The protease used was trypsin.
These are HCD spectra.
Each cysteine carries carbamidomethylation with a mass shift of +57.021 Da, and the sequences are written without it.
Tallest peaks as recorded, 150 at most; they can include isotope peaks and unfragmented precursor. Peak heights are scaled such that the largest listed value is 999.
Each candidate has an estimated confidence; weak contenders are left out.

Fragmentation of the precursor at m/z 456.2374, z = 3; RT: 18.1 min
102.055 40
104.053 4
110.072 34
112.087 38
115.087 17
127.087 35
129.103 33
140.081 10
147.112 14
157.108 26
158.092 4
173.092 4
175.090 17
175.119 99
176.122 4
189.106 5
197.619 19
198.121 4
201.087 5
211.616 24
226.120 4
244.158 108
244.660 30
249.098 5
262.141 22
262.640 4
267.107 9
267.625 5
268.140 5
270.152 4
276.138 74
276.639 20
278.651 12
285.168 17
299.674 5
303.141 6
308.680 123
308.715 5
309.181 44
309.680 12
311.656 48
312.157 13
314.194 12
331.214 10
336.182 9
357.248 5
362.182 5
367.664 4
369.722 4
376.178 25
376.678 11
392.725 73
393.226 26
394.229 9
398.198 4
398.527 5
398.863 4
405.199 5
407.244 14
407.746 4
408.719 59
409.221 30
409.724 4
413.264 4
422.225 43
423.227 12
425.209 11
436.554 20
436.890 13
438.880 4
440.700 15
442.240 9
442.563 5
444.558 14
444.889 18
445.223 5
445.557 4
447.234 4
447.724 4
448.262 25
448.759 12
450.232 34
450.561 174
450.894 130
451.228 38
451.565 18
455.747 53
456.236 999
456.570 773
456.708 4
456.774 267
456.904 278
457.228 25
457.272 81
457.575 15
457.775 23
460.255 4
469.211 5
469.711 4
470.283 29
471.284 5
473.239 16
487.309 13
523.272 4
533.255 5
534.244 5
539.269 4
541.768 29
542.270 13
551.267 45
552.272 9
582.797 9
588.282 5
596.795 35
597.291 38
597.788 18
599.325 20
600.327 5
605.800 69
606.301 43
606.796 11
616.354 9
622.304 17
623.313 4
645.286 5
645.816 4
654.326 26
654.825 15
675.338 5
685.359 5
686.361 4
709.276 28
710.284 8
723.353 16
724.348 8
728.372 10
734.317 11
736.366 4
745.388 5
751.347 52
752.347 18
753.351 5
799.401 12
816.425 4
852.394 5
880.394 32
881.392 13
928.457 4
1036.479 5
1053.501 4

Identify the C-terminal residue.
Arginine (R).

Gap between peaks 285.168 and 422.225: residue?
gap=137.057; residue=histidine (H); residue mass=137.059

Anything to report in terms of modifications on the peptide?
No, nothing to report.

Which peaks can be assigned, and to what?
102.055 -> immonium E, 110.072 -> immonium H, 112.087 -> immonium R-NH3, 157.108 -> y1-H2O+, 158.092 -> y1-NH3+, 173.092 -> internal EA-CO, 175.119 -> y1+, 176.122 -> y1+ M+1, 201.087 -> internal EA, 211.616 -> b3++, 244.158 -> y4++, 244.660 -> y4++ M+1, 249.098 -> internal HE-H2O, 267.107 -> internal HE, 267.625 -> b4-NH3++, 268.140 -> b2-NH3+, 276.138 -> b4++, 276.639 -> b4++ M+1, 285.168 -> b2+, 299.674 -> y5-H2O++, 303.141 -> b5-NH3++, 308.680 -> y5++, 309.181 -> y5++ M+1, 309.680 -> y5++ M+2, 311.656 -> b5++, 312.157 -> b5++ M+1, 314.194 -> y2-NH3+, 367.664 -> b6-NH3++, 376.178 -> b6++, 376.678 -> b6++ M+1, 405.199 -> b3-NH3+, 408.719 -> y7++, 409.221 -> y7++ M+1, 409.724 -> y7++ M+2, 413.264 -> y3-NH3+, 422.225 -> b3+, 423.227 -> b3+ M+1, 440.700 -> b7++, 442.240 -> internal EGVR, 450.232 -> prec-H2O+++, 450.561 -> prec-NH3+++, 450.894 -> prec-NH3+++ M+1, 451.228 -> prec-NH3+++ M+2, 451.565 -> prec-NH3+++ M+3, 456.236 -> prec+++, 456.570 -> prec+++ M+1, 456.904 -> prec+++ M+2, 469.211 -> b8++, 469.711 -> b8++ M+1, 470.283 -> y4-NH3+, 471.284 -> y4-NH3+ M+1, 473.239 -> y8++, 487.309 -> y4+, 523.272 -> a4+, 533.255 -> b4-H2O+, 534.244 -> b4-NH3+, 541.768 -> y9++, 542.270 -> y9++ M+1, 551.267 -> b4+, 552.272 -> b4+ M+1, 588.282 -> b10-NH3++, 596.795 -> b10++, 597.291 -> y10-NH3++, 597.788 -> y10-NH3++ M+1, 599.325 -> y5-NH3+, 600.327 -> y5-NH3+ M+1, 605.800 -> y10++, 606.301 -> y10++ M+1, 616.354 -> y5+, 622.304 -> b5+, 623.313 -> b5+ M+1, 723.353 -> a6+, 728.372 -> y6-NH3+, 734.317 -> b6-NH3+, 745.388 -> y6+, 751.347 -> b6+, 752.347 -> b6+ M+1, 753.351 -> b6+ M+2, 799.401 -> y7-NH3+, 816.425 -> y7+, 852.394 -> a7+, 880.394 -> b7+, 881.392 -> b7+ M+1, 1036.479 -> b9+

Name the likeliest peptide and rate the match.
RQHEAEEGVRR
Confidence: 0.99
Also possible: none

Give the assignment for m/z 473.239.
m/z 473.239 is y8++: the last 8 residues (EAEEGVRR), charge 2+.